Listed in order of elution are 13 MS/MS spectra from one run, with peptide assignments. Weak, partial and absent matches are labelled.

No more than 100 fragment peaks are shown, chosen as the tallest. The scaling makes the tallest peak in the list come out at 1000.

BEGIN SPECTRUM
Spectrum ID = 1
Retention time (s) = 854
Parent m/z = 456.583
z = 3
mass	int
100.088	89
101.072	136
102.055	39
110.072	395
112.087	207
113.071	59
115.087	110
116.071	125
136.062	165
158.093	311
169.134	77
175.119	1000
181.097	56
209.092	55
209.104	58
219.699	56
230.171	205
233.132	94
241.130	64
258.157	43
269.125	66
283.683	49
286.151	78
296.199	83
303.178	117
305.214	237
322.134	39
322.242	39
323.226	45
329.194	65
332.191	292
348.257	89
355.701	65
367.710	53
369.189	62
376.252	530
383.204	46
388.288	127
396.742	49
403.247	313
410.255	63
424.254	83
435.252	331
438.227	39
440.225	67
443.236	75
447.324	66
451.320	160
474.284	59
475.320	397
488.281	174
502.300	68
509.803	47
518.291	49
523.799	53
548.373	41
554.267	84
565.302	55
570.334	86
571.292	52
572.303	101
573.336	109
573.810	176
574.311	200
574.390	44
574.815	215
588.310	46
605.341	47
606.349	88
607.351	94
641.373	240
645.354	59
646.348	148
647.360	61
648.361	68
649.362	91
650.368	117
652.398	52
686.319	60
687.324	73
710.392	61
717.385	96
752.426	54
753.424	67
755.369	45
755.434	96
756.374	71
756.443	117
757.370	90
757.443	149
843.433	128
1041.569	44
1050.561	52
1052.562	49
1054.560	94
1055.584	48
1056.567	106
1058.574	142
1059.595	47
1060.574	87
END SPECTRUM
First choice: [+304.2071]-RSDAIQAM[+15.9949]R
Match confidence: 70%
Next best: something else (30%)
Fragment ions:
- Imm-Q, 101.072
- Imm-R-NH3, 112.087
- y_1-NH3+, 158.093
- y_1+, 175.119
- y_2-CH4SO+, 258.157
- intact tag, 305.214
- y_3-CH4SO+, 329.194
- b_3++, 332.191
- b_4++, 367.710
- b_5++, 424.254
- p-CH4SO+++, 435.252
- b_6++, 488.281
- b_7++, 523.799
- y_5-CH4SO+, 570.334
- b_8-H2O++, 588.310
- y_6-CH4SO+, 641.373
- b_3-NH3+, 646.348
- b_4-NH3+, 717.385
- y_8-CH4SO+, 843.433

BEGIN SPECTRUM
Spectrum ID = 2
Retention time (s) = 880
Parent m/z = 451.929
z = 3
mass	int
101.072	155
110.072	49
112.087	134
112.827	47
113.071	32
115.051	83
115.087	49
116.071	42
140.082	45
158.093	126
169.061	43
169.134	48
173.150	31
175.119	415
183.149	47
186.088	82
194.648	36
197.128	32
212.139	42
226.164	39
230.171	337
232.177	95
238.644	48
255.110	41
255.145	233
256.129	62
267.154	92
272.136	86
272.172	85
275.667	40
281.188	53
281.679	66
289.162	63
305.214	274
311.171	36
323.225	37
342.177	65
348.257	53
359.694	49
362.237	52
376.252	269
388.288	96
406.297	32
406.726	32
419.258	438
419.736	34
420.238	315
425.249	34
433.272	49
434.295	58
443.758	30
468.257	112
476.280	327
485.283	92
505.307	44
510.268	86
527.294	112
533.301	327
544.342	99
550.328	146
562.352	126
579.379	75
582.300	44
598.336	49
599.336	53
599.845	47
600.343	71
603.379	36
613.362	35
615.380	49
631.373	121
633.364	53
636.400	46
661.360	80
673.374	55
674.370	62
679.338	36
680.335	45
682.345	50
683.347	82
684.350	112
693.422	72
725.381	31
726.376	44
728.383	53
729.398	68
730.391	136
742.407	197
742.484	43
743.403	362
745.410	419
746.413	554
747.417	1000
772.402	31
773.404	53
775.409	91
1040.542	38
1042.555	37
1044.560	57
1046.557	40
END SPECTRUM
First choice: [+304.2071]-GGGGQGGQK[+304.2071]
Match confidence: 99%
Fragment ions:
- Imm-Q, 101.072
- y_1++, 226.164
- y_2-NH3++, 281.679
- intact tag, 305.214
- b_1+, 362.237
- b_2+, 419.258
- y_1-NH3+, 434.295
- b_3+, 476.280
- a_4+, 505.307
- b_4+, 533.301
- y_2-NH3+, 562.352
- y_2+, 579.379
- a_5+, 633.364
- y_3+, 636.400
- b_5+, 661.360
- y_4+, 693.422
- b_7+, 775.409

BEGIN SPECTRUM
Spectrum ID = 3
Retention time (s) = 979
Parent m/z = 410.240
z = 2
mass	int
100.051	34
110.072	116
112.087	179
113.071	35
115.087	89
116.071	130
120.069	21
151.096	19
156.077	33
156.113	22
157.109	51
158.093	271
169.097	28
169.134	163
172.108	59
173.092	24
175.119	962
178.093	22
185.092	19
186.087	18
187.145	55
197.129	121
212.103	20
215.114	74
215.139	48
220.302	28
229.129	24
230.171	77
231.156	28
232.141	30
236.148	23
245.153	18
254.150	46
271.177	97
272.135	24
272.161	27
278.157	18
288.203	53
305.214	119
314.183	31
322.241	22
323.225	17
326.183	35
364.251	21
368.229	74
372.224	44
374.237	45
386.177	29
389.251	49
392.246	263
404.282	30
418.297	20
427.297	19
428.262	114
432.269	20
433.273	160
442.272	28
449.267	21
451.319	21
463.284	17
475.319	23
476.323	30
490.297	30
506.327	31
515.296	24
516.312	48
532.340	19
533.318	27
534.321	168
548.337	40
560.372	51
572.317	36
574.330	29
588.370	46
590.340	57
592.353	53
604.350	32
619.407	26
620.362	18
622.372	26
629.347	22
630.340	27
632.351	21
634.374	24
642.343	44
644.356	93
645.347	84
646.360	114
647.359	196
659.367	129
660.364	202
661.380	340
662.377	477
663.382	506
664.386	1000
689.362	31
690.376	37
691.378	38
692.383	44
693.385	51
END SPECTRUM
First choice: no peptide assigned

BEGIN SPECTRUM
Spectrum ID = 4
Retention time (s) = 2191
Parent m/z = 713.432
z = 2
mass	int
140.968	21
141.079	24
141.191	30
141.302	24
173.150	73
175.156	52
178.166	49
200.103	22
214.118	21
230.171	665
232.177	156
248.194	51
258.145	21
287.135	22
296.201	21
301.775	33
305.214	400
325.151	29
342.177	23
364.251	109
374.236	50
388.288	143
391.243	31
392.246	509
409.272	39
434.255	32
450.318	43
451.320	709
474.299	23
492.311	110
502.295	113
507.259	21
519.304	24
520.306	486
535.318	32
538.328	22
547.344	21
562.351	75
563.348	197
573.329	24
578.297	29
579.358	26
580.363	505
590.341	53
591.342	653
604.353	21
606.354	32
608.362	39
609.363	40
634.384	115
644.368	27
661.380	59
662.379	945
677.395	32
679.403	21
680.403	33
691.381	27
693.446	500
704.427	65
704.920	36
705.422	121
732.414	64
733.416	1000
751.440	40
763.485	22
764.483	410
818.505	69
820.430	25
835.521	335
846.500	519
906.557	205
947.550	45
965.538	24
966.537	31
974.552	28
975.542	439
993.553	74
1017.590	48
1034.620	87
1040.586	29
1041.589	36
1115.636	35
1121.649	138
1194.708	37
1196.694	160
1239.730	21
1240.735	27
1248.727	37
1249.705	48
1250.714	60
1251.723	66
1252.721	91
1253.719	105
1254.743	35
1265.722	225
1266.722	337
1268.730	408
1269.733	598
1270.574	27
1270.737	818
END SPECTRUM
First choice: [+304.2071]-SQAAALEK[+304.2071]
Match confidence: 99%
Fragment ions:
- internal QA, 200.103
- internal AAA, 214.118
- intact tag, 305.214
- internal QAAA, 342.177
- a_1+, 364.251
- y_4-NH3++, 374.236
- b_1+, 392.246
- y_1+, 451.320
- a_2+, 492.311
- b_2-H2O+, 502.295
- b_2+, 520.306
- y_2-H2O+, 562.351
- a_3+, 563.348
- b_3-H2O+, 573.329
- y_2+, 580.363
- b_3+, 591.342
- a_4+, 634.384
- b_4-H2O+, 644.368
- b_4+, 662.379
- y_3+, 693.446
- p-H2O++, 704.427
- p-NH3++, 704.920
- a_5+, 705.422
- b_5+, 733.416
- y_4+, 764.483
- a_6+, 818.505
- y_5+, 835.521
- b_6+, 846.500
- y_6+, 906.557
- a_7+, 947.550
- b_7+, 975.542
- y_7-NH3+, 1017.590
- y_7+, 1034.620

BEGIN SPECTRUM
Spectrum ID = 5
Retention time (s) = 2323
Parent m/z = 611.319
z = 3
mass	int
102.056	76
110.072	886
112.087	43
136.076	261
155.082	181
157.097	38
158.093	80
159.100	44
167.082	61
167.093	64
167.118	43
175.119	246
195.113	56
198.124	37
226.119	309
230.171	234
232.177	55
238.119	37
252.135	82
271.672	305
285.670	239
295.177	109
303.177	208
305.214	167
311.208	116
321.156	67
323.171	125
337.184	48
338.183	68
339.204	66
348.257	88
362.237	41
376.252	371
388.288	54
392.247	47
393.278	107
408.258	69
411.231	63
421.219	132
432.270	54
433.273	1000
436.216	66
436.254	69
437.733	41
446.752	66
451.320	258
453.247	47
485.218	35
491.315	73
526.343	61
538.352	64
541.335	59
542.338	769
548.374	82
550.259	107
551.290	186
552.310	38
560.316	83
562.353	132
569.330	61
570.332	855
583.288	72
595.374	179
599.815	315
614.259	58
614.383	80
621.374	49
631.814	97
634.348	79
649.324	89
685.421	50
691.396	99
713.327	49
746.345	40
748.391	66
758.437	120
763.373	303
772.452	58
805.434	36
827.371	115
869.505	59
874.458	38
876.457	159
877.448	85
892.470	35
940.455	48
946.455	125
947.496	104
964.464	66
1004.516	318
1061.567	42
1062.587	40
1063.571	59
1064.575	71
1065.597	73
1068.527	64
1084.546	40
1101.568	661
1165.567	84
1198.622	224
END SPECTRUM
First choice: [+304.2071]-AGHPPGAINVEM[+15.9949]YR
Match confidence: 99%
Fragment ions:
- Imm-E, 102.056
- Imm-H, 110.072
- Imm-R-NH3, 112.087
- Imm-Y, 136.076
- internal PG, 155.082
- y_1-NH3+, 158.093
- internal PP-CO, 167.118
- y_1+, 175.119
- internal PP, 195.113
- internal PGA, 226.119
- internal PPG, 252.135
- b_3++, 285.670
- intact tag, 305.214
- y_2-NH3+, 321.156
- internal PPGA, 323.171
- y_2+, 338.183
- internal PGAI, 339.204
- a_1+, 348.257
- b_1+, 376.252
- b_6++, 411.231
- y_3-CH4SO+, 421.219
- b_2+, 433.273
- internal PPGAI, 436.254
- b_7++, 446.752
- internal PGAIN, 453.247
- y_3+, 485.218
- a_3+, 542.338
- y_4-CH4SO+, 550.259
- y_10-CH4SO++, 551.290
- b_9++, 560.316
- b_3+, 570.332
- y_10++, 583.288
- y_11-CH4SO++, 599.815
- y_4+, 614.259
- y_11++, 631.814
- y_5+, 713.327
- y_6-CH4SO+, 763.373
- y_6+, 827.371
- y_7-CH4SO+, 876.457
- y_7+, 940.455
- y_8-CH4SO+, 947.496
- y_9-CH4SO+, 1004.516
- y_10-CH4SO+, 1101.568
- y_10+, 1165.567
- y_11-CH4SO+, 1198.622

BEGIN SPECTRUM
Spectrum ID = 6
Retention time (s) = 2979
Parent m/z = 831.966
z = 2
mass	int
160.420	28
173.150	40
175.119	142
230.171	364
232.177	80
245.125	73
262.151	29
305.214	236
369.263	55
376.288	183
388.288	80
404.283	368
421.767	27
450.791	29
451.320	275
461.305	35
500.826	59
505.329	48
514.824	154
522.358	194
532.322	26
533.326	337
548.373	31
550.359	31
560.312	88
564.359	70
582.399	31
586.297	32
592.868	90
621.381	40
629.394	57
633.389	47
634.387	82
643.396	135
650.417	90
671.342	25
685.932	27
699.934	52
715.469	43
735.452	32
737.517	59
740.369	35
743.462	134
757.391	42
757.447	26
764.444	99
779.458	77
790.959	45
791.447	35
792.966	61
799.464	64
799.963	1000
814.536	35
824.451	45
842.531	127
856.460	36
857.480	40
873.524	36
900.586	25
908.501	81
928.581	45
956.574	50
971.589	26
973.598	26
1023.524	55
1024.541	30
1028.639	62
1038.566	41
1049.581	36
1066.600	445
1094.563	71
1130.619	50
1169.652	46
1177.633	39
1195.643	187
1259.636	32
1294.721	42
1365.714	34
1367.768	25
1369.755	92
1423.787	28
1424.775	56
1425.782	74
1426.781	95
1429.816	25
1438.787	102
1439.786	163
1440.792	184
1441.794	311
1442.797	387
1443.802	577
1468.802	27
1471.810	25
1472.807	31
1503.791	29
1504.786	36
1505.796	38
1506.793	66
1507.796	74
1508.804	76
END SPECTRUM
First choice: [+304.2071]-VEPLVNM[+15.9949]GQISR
Match confidence: 99%
Fragment ions:
- y_1+, 175.119
- y_2-NH3+, 245.125
- y_2+, 262.151
- intact tag, 305.214
- a_1+, 376.288
- b_1+, 404.283
- a_2+, 505.329
- b_2+, 533.326
- y_5+, 560.312
- a_4+, 715.469
- b_4+, 743.462
- y_7-CH4SO+, 757.391
- p-CH4SO++, 799.963
- a_5+, 814.536
- b_5+, 842.531
- y_8-CH4SO+, 856.460
- a_6+, 928.581
- b_6+, 956.574
- y_10-CH4SO+, 1066.600
- y_11-CH4SO+, 1195.643
- y_11+, 1259.636

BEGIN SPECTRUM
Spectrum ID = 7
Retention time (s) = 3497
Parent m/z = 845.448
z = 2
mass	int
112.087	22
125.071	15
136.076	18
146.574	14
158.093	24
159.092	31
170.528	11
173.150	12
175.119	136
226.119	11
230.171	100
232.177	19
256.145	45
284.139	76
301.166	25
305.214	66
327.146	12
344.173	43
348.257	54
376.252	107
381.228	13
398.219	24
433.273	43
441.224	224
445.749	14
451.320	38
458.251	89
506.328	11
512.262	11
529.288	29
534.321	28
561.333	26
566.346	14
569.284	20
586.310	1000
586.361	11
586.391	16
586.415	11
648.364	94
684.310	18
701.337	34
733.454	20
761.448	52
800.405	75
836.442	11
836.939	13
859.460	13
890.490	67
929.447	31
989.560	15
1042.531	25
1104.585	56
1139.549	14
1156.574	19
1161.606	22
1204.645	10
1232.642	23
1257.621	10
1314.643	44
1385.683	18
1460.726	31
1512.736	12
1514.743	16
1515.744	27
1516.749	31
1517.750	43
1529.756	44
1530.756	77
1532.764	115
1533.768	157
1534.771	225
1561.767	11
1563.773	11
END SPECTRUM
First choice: [+304.2071]-AGTNIEVDGAPWR
Match confidence: 99%
Fragment ions:
- Imm-R-NH3, 112.087
- y_1-NH3+, 158.093
- Imm-W, 159.092
- y_1+, 175.119
- internal GAP, 226.119
- internal PW-CO, 256.145
- internal PW, 284.139
- intact tag, 305.214
- y_2-NH3+, 344.173
- a_1+, 348.257
- b_1+, 376.252
- b_2+, 433.273
- y_3-NH3+, 441.224
- y_3+, 458.251
- a_3+, 506.328
- y_4-NH3+, 512.262
- y_4+, 529.288
- b_3+, 534.321
- y_5-NH3+, 569.284
- y_5+, 586.310
- b_4+, 648.364
- y_6-NH3+, 684.310
- y_6+, 701.337
- a_5+, 733.454
- b_5+, 761.448
- y_7+, 800.405
- p-H2O++, 836.442
- p-NH3++, 836.939
- b_6+, 890.490
- y_8+, 929.447
- b_7+, 989.560
- y_9+, 1042.531
- b_8+, 1104.585
- y_10-NH3+, 1139.549
- y_10+, 1156.574
- b_9+, 1161.606
- a_10+, 1204.645
- b_10+, 1232.642
- y_11+, 1257.621
- y_12+, 1314.643

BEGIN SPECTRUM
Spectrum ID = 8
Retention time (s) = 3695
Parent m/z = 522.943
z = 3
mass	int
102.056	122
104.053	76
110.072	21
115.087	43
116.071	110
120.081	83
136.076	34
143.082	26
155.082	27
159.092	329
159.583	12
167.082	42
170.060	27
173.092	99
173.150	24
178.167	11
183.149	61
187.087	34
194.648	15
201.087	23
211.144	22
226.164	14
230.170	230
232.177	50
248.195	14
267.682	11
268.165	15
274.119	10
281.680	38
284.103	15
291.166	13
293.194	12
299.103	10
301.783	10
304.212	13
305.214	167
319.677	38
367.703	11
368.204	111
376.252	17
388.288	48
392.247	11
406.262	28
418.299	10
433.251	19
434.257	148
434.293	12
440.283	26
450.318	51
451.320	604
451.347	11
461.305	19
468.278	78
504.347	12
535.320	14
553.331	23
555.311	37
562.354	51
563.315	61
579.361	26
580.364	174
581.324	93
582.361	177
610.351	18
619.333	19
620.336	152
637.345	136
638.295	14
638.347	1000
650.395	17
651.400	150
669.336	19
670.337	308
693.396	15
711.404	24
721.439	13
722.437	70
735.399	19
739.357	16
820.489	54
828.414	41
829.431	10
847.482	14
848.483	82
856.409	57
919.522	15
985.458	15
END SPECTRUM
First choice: [+304.2071]-YSDWEMK[+304.2071]
Match confidence: 95%
Fragment ions:
- Imm-E, 102.056
- Imm-M, 104.053
- Imm-Y, 136.076
- Imm-W, 159.092
- y_1++, 226.164
- intact tag, 305.214
- y_1-NH3+, 434.293
- a_1+, 440.283
- y_1+, 451.320
- b_1+, 468.278
- b_2+, 555.311
- y_2+, 582.361
- b_3+, 670.337
- y_3-H2O+, 693.396
- y_3+, 711.404
- b_4+, 856.409
- b_5+, 985.458

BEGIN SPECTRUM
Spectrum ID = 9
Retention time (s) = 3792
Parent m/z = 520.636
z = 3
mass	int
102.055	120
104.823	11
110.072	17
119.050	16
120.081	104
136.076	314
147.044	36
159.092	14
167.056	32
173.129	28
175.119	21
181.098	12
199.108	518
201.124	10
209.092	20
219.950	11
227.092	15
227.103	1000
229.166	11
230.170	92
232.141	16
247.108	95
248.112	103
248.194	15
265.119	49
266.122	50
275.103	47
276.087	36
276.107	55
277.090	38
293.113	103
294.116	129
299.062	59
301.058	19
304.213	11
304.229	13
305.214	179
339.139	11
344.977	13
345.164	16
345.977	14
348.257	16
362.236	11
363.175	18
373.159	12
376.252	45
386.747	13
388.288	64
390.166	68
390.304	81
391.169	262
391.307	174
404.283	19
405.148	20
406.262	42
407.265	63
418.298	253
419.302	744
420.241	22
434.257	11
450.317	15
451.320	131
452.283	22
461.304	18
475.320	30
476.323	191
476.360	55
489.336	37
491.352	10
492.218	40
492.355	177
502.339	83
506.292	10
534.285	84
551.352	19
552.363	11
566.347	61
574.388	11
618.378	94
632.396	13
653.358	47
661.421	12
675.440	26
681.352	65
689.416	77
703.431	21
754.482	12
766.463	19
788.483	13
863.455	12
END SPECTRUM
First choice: [+304.2071]-DNFISIDK[+304.2071]
Match confidence: 90%
Fragment ions:
- Imm-F, 120.081
- intact tag, 305.214
- b_1+, 420.241
- y_1+, 451.320
- a_2+, 506.292
- b_2+, 534.285
- y_2+, 566.347
- a_3+, 653.358
- y_3-H2O+, 661.421
- b_3+, 681.352
- y_4+, 766.463
- b_5-H2O+, 863.455

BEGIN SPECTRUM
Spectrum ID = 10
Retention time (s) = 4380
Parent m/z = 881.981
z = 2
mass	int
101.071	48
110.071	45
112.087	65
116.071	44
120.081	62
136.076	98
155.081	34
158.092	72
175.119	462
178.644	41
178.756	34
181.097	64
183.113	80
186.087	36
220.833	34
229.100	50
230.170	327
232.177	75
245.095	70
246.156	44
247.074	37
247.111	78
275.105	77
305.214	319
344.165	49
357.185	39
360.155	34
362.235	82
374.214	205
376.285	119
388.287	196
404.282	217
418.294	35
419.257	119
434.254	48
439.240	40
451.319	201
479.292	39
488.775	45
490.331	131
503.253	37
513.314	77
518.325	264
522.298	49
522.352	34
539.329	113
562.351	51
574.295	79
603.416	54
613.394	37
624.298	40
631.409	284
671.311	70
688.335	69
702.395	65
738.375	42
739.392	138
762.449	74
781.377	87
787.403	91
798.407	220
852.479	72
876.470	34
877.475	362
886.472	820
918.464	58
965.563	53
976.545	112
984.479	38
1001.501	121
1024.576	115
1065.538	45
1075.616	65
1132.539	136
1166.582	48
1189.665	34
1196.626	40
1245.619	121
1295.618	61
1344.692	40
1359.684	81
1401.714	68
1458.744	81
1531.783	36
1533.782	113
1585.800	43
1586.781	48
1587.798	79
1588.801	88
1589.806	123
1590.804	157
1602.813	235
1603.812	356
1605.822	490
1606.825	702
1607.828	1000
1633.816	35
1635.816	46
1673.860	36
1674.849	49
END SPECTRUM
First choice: [+304.2071]-GGVIMDVVNAEQAR
Match confidence: 99%
Fragment ions:
- Imm-Q, 101.071
- Imm-R-NH3, 112.087
- y_1-NH3+, 158.092
- y_1+, 175.119
- y_2+, 246.156
- intact tag, 305.214
- y_3-NH3+, 357.185
- b_1+, 362.235
- y_3+, 374.214
- b_2+, 419.257
- a_3+, 490.331
- y_4+, 503.253
- b_3+, 518.325
- y_5+, 574.295
- a_4+, 603.416
- b_4-H2O+, 613.394
- b_4+, 631.409
- y_6-NH3+, 671.311
- y_6+, 688.335
- b_5+, 762.449
- y_7+, 787.403
- b_6+, 877.475
- y_8+, 886.472
- b_7+, 976.545
- y_9-NH3+, 984.479
- y_9+, 1001.501
- b_8+, 1075.616
- y_10+, 1132.539
- b_9+, 1189.665
- y_11+, 1245.619
- y_12+, 1344.692
- y_13+, 1401.714

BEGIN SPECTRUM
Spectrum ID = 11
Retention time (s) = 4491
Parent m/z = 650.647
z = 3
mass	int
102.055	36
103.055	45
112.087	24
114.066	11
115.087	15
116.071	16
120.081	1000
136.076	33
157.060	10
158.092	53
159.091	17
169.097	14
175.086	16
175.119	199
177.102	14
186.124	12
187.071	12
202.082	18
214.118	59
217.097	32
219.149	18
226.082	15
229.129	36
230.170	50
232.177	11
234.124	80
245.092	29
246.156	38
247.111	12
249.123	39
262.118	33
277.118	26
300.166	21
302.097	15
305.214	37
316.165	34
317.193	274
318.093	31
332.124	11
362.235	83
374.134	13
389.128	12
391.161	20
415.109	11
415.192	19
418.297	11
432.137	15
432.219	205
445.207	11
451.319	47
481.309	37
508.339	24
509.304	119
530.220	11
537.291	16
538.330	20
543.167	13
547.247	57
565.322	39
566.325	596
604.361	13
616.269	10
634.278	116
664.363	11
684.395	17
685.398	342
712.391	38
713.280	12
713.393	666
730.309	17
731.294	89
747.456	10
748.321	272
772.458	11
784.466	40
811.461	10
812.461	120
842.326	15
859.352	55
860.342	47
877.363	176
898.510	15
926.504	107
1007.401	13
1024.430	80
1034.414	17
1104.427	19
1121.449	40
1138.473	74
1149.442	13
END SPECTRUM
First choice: [+304.2071]-GFGFVNFENSDDAAR
Match confidence: 99%
Fragment ions:
- Imm-E, 102.055
- Imm-R-NH3, 112.087
- Imm-F, 120.081
- y_1-NH3+, 158.092
- y_1+, 175.119
- internal VN-CO, 186.124
- internal DA, 187.071
- internal NS, 202.082
- internal VN, 214.118
- y_2-NH3+, 229.129
- internal NF-CO, 234.124
- y_2+, 246.156
- internal FE-CO, 249.123
- internal NF, 262.118
- internal FE, 277.118
- y_3-NH3+, 300.166
- internal DDA, 302.097
- intact tag, 305.214
- y_3+, 317.193
- internal SDD, 318.093
- b_1+, 362.235
- internal SDDA, 389.128
- internal NFE, 391.161
- y_4-NH3+, 415.192
- internal NSDD, 432.137
- y_4+, 432.219
- a_2+, 481.309
- b_2+, 509.304
- y_5-NH3+, 530.220
- a_3+, 538.330
- y_5+, 547.247
- b_3+, 566.325
- y_6-H2O+, 616.269
- y_6+, 634.278
- a_4+, 685.398
- b_4+, 713.393
- y_7-H2O+, 730.309
- y_7-NH3+, 731.294
- y_7+, 748.321
- a_5+, 784.466
- b_5+, 812.461
- y_8-H2O+, 859.352
- y_8-NH3+, 860.342
- y_8+, 877.363
- a_6+, 898.510
- b_6+, 926.504
- y_9-NH3+, 1007.401
- y_9+, 1024.430
- y_10-NH3+, 1121.449
- y_10+, 1138.473

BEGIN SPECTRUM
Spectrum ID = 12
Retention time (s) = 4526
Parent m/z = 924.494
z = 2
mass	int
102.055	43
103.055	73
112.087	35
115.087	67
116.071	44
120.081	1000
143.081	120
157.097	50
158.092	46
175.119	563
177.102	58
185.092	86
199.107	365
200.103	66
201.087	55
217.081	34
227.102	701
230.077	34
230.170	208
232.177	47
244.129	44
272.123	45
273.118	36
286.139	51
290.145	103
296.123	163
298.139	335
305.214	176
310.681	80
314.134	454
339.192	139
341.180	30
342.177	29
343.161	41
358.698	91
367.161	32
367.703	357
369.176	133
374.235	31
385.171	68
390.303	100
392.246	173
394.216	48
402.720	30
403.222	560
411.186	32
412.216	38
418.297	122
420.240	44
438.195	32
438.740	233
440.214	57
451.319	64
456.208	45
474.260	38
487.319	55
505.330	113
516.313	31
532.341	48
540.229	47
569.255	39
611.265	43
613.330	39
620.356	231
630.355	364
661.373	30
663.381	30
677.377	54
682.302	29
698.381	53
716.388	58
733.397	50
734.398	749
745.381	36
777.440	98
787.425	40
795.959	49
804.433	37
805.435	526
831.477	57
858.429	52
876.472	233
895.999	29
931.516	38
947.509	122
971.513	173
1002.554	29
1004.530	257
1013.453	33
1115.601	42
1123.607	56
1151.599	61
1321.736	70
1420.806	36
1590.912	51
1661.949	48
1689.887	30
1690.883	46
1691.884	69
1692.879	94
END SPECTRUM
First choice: [+304.2071]-INMVDLPLGATEDR
Match confidence: 90%
Fragment ions:
- Imm-E, 102.055
- Imm-R-NH3, 112.087
- y_1-NH3+, 158.092
- y_1+, 175.119
- y_2-NH3+, 273.118
- y_2+, 290.145
- intact tag, 305.214
- a_1+, 390.303
- b_1+, 418.297
- b_2+, 532.341
- b_3+, 663.381
- y_8+, 858.429
- y_9+, 971.513
Further peaks fit a co-eluting peptide: [+304.2071]-SIDGGAAAGFPESPEAAAEAGLVSGK[+304.2071]DNIIDR, 4+, precursor 924.23. Ions: b_2+ 505.330, y_4+ 516.313, b_3+ 620.356, y_5+ 630.355, b_4+ 677.377, b_5+ 734.398, y_6+ 745.381, b_6+ 805.435, b_7+ 876.472, b_8+ 947.509, b_9+ 1004.530, b_10+ 1151.599, y_9+ 1321.736, y_10+ 1420.806, y_12+ 1590.912, y_13+ 1661.949

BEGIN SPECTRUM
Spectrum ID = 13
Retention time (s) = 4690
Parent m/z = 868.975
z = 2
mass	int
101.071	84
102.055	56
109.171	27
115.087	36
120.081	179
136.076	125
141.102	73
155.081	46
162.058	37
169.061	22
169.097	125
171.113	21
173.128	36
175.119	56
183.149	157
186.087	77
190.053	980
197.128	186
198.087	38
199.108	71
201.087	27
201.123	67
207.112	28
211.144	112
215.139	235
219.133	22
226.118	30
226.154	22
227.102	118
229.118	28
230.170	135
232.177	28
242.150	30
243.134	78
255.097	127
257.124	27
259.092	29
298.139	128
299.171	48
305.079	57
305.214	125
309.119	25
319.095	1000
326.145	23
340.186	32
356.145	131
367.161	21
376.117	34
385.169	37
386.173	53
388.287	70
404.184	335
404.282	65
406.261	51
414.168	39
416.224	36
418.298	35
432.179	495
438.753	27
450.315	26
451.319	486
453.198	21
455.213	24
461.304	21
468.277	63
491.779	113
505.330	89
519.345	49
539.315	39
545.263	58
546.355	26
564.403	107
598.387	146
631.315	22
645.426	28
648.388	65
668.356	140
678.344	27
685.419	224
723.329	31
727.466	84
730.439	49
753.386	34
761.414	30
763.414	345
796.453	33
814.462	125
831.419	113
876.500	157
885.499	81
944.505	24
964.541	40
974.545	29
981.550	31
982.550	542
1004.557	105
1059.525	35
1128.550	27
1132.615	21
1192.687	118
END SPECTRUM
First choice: [+42.0106]-M[+15.9949]EILPIPAESFK[+304.2071]
Match confidence: 99%
Fragment ions:
- Imm-E, 102.055
- Imm-F, 120.081
- internal PA-CO, 141.102
- a_1+, 162.058
- internal PA, 169.097
- internal LP-CO, 183.149
- b_1+, 190.053
- internal AE, 201.087
- internal LP, 211.144
- internal EI-CO, 215.139
- internal EI, 243.134
- b_2-CH4SO+, 255.097
- internal PAE, 298.139
- intact tag, 305.214
- b_2+, 319.095
- internal PAES, 385.169
- a_3+, 404.184
- b_3-H2O+, 414.168
- b_3+, 432.179
- y_1+, 451.319
- y_6++, 491.779
- y_7-H2O++, 539.315
- b_4+, 545.263
- y_2+, 598.387
- y_3+, 685.419
- y_4-H2O+, 796.453
- y_4+, 814.462
- y_5+, 885.499
- y_6-H2O+, 964.541
- y_6+, 982.550
- y_8+, 1192.687
Further peaks fit a co-eluting peptide: [+304.2071]-YAEYLDSFEPEEVYLK[+304.2071], 3+, precursor 868.45. Ions: y_2+ 564.403, b_3+ 668.356, y_3+ 727.466, b_4+ 831.419, b_5+ 944.505, b_6+ 1059.525

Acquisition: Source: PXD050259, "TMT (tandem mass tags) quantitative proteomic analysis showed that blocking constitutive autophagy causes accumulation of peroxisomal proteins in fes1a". The material is from Arabidopsis thaliana. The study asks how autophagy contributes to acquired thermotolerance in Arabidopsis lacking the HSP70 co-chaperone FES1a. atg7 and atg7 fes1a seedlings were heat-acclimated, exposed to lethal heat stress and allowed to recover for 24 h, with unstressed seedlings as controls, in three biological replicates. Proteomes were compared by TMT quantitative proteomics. Sample details: material: seedlings; medium: MS solid medium. Enzyme used for proteolysis: trypsin. Which instrument and fragmentation? Q Exactive HF and HCD.